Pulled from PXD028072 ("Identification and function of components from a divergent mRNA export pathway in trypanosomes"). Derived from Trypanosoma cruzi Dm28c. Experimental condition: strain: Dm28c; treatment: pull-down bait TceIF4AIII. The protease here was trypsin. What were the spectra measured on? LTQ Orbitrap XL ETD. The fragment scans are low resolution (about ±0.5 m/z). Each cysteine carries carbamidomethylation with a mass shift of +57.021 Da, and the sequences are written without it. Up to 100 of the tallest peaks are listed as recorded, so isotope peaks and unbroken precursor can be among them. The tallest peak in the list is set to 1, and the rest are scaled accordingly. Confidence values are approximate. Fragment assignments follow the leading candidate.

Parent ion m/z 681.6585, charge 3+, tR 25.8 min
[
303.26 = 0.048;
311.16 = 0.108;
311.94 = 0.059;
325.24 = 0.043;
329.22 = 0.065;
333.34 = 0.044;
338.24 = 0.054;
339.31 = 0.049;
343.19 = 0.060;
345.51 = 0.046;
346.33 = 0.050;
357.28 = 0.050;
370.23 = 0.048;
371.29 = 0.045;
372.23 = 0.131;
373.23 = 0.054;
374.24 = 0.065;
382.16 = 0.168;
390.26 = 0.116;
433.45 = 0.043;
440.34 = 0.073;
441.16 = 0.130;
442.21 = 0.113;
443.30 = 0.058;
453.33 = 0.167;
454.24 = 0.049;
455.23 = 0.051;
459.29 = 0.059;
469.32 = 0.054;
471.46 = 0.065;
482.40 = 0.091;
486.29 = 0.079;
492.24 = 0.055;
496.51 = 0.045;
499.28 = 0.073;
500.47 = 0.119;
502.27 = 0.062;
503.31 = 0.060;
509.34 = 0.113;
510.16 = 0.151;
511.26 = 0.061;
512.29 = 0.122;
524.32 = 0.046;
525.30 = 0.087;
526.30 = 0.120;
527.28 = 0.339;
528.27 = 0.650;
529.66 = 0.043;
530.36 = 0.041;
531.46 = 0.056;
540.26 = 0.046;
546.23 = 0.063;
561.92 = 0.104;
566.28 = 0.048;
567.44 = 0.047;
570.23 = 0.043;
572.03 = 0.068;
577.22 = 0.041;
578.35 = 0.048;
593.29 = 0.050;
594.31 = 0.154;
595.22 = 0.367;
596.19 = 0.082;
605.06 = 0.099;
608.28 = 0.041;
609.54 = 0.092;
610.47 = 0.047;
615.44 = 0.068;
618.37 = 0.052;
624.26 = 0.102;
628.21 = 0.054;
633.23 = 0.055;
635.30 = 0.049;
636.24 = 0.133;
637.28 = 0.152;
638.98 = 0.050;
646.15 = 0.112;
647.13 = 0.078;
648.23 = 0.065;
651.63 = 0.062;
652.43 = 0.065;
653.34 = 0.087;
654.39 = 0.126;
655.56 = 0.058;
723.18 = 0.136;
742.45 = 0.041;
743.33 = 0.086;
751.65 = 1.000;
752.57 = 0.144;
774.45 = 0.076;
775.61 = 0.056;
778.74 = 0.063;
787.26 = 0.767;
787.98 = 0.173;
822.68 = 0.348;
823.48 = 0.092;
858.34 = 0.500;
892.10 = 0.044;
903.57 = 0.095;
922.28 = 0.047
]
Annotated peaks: {"311.16": "b(3)-H2O", "329.22": "b(3)", "343.19": "y(3)", "372.23": "a(4)", "382.16": "b(4)-H2O", "453.33": "y(12)+++ or b(5)-H2O", "482.40": "y(13)+++", "525.30": "b(6)-NH3 or y(15)+++", "723.18": "y(13)++", "751.65": "y(14)++", "787.26": "y(15)++", "822.68": "y(16)++", "858.34": "y(17)++"}
Leading candidate: EAQAAAGSNGDDEVKQEVPK (strong, 90%)
Modified residues: none
Monoisotopic mass: 2041.9552 Da
Matched intensity: 33%
Protein: Nucleolar protein 56 (TCDM_07668, V5AU06)
Position in protein: 452-471
Observed mass: 2041.954 Da